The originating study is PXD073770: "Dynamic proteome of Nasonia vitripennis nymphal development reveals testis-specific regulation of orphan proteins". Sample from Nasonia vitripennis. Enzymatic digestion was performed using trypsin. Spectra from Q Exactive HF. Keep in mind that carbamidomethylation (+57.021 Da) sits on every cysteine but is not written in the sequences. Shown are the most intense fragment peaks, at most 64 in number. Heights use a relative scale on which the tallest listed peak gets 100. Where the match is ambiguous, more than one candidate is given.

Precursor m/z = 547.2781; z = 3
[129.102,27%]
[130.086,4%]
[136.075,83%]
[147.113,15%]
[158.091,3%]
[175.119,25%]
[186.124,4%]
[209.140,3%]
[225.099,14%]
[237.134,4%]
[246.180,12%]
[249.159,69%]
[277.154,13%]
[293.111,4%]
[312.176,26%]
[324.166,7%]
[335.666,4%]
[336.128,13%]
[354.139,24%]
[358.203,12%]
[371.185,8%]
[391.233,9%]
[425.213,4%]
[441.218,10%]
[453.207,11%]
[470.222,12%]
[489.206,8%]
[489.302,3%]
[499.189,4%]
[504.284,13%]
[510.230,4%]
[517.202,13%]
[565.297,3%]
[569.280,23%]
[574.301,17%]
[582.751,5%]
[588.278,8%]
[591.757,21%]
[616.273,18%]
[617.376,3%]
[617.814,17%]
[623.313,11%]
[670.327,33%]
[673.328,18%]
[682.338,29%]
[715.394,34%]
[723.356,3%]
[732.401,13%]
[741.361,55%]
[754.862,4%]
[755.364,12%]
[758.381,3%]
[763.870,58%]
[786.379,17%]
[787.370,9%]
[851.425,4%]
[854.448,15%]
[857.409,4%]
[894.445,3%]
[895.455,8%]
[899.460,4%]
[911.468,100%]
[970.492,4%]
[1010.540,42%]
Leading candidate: IYESHVGIATQEHR (confidence 0.99)
Modified residues: none | Elemental formula: C71H110N22O23 | Error: +0.6 ppm | Explained intensity: 75% | From protein: 1,4-alpha-glucan branching enzyme (100118463, A0A7M7H6I2) | Neutral mass: 1638.812 Da
Assigned peaks: 175.119 is y1; 312.176 is y2; 441.218 is y3; 569.280 is y4; 670.327 is y5; 335.666 is y5(2+); 741.361 is y6; 371.185 is y6(2+); 854.448 is y7; 911.468 is y8; 1010.540 is y9; 574.301 is y10(2+); 617.814 is y11(2+); 682.338 is y12(2+); 763.870 is y13(2+); 277.154 is b2; 786.379 is b7; 899.460 is b8; 970.492 is b9; 158.091 is y1-NH3; 723.356 is y6-H2O; 894.445 is y8-NH3; 565.297 is y10-H2O(2+); 673.328 is y12-H2O(2+); 754.862 is y13-H2O(2+); 755.364 is y13-NH3(2+); 249.159 is a2; 758.381 is a7; 209.140 is int(HV-CO); 225.099 is int(SH); 237.134 is int(HV); 293.111 is int(YE); 324.166 is int(SHV); 336.128 is int(ESH-H2O); 354.139 is int(ESH); 453.207 is int(ESHV); 517.202 is int(YESH); 136.075 is imm(Y)